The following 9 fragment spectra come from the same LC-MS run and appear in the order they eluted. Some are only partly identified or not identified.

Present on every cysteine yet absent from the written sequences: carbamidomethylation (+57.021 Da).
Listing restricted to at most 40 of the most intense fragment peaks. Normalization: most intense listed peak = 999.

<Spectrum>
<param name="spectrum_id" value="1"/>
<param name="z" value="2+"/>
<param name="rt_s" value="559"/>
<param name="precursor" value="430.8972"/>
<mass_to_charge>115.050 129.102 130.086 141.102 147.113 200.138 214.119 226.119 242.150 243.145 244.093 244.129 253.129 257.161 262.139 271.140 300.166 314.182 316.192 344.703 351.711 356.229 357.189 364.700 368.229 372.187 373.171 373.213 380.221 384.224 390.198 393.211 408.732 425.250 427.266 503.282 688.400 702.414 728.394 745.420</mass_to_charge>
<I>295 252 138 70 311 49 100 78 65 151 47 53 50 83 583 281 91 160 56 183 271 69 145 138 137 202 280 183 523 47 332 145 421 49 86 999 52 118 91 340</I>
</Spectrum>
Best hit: no peptide assigned
Measured neutral mass: 859.780 Da

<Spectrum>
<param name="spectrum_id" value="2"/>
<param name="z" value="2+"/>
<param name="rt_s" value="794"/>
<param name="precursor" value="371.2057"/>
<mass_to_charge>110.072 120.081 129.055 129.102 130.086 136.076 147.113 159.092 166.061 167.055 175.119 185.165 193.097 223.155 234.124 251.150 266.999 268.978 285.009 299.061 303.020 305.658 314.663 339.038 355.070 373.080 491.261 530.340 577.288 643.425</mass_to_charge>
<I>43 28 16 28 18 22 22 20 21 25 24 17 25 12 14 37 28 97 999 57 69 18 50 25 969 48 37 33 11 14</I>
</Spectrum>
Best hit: not identified
Measured neutral mass: 740.397 Da

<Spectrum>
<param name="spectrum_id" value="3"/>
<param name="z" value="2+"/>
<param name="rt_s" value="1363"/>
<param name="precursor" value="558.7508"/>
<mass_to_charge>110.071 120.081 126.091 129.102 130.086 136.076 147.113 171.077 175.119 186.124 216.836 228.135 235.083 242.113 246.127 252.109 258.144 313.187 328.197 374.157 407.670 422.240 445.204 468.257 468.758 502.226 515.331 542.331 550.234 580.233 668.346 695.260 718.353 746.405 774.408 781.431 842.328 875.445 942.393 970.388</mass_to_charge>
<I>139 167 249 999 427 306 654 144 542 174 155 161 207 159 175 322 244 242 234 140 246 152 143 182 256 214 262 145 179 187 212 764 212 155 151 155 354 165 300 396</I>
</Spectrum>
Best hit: none found
Measured neutral mass: 1115.487 Da

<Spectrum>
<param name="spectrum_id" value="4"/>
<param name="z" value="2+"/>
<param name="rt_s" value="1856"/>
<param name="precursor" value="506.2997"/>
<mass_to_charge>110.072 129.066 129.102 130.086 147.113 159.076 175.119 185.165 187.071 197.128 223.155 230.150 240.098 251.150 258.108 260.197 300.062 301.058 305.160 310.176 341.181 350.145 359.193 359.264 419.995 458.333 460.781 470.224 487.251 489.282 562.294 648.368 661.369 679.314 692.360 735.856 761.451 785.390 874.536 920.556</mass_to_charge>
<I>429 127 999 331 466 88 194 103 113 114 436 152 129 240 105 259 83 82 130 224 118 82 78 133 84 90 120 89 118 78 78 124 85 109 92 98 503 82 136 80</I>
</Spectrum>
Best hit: HIISTATLR
How sure: medium, 80%
Not ruled out: anything else - very low, 20%
Measured neutral mass: 1010.585 Da
Annotated peaks: 110.072: imm H; 175.119: y1+; 223.155: a2+; 251.150: b2+; 648.368: y6+; 761.451: y7+; 874.536: y8+

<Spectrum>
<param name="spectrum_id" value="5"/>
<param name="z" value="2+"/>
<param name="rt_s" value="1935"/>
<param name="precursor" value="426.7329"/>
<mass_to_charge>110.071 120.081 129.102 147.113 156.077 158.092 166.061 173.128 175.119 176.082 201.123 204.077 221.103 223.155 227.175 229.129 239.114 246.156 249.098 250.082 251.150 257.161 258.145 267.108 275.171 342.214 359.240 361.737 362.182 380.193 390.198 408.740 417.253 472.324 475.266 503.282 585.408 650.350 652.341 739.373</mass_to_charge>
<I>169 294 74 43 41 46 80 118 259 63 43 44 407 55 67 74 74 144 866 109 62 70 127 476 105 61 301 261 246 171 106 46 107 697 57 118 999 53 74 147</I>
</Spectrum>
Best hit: ISSNYLR
How sure: low, 60%
Not ruled out: anything else - low, 40%
Measured neutral mass: 851.451 Da
Annotated peaks: 158.092: y1-NH3+; 173.128: a2+; 175.119: y1+; 201.123: b2+; 652.341: y5+; 739.373: y6+
Probable co-eluting peptide: EHLLLAR/2 at m/z 426.26, with 246.156: y2+; 267.108: b2+; 359.240: y3+; 380.193: b3+; 472.324: y4+; 585.408: y5+

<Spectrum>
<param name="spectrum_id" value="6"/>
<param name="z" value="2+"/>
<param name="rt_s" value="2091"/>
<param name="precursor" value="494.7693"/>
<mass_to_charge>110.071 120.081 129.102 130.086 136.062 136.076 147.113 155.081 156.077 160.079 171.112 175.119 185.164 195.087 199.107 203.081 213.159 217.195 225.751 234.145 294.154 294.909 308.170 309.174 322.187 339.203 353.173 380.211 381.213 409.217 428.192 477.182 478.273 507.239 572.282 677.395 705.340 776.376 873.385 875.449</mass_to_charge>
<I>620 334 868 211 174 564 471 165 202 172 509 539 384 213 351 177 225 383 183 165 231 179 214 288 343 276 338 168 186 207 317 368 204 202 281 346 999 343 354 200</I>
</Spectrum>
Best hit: IGLPTGSESK
How sure: fairly high, 95%
Formula: C42H73N11O16
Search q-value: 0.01
Measured neutral mass: 987.524 Da
Annotated peaks: 129.102: y1-H2O+; 130.086: y1-NH3+; 147.113: y1+; 171.112: b2+; 234.145: y2+; 353.173: y7++; 507.239: y5+; 705.340: y7+; 875.449: y9+

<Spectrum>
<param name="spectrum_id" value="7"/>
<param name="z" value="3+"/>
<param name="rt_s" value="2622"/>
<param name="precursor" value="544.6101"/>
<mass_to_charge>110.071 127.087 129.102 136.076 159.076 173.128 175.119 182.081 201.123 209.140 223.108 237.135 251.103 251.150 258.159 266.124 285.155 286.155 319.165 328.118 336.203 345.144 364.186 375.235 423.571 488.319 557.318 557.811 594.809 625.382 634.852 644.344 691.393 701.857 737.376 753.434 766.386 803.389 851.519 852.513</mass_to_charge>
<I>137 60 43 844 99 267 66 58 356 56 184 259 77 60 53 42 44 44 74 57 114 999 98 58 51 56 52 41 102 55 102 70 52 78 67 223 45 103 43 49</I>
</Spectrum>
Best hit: TGADVTPFQRPDATR
How sure: fairly high, 85%
Not ruled out: anything else - very low, 15%
Formula: C69H110N22O24
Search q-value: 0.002
Measured neutral mass: 1630.808 Da
Annotated peaks: 159.076: b2+; 175.119: y1+; 223.108: y4-NH3++; 258.159: y2-H2O+; 345.144: b4+; 594.809: y10++; 644.344: y11++; 701.857: y12++; 737.376: y13++
Probable co-eluting peptide: SYLHQLHQHILSR/3 at m/z 544.63, with 251.103: b2+; 364.186: b3+; 375.235: y3+; 488.319: y4+; 625.382: y5+; 753.434: y6+

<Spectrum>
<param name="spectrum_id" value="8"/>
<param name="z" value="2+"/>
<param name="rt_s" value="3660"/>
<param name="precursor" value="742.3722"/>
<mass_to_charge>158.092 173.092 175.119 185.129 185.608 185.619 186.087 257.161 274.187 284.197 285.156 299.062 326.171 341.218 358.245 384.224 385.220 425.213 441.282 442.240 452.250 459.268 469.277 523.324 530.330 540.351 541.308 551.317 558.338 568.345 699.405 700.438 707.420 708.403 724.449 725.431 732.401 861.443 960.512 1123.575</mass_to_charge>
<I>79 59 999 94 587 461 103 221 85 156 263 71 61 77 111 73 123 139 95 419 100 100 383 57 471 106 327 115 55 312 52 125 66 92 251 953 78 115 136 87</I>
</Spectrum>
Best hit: unidentified
Measured neutral mass: 1482.730 Da

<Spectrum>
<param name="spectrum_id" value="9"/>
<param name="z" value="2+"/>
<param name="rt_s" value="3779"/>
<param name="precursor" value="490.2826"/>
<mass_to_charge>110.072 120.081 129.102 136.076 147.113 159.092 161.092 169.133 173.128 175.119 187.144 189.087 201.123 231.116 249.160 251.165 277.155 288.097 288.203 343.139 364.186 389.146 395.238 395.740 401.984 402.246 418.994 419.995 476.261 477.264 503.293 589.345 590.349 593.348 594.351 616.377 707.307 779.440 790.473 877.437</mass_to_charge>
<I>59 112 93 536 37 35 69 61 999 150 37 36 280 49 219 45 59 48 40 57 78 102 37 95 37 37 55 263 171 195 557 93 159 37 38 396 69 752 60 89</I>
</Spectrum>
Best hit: SLYITNLR
How sure: fairly high, 95%
Formula: C44H74N12O13
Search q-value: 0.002
Measured neutral mass: 978.551 Da
Annotated peaks: 136.076: imm Y; 173.128: a2+; 175.119: y1+; 201.123: b2+; 249.160: internal LY-CO; 277.155: internal LY; 288.203: y2+; 364.186: b3+; 402.246: y3+; 503.293: y4+; 616.377: y5+; 779.440: y6+

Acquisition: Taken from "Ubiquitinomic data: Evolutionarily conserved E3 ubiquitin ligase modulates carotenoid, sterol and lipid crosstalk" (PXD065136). Biological source: Phaffia rhodozyma. Sample conditions: strain: CBS 6938; material: cells; time: 12 h culture; extract: K-ε-GG ubiquitin remnant peptide enrichment. The digestion used trypsin. For these measurements the instrument was Q Exactive HF-X and fragmentation was done by HCD.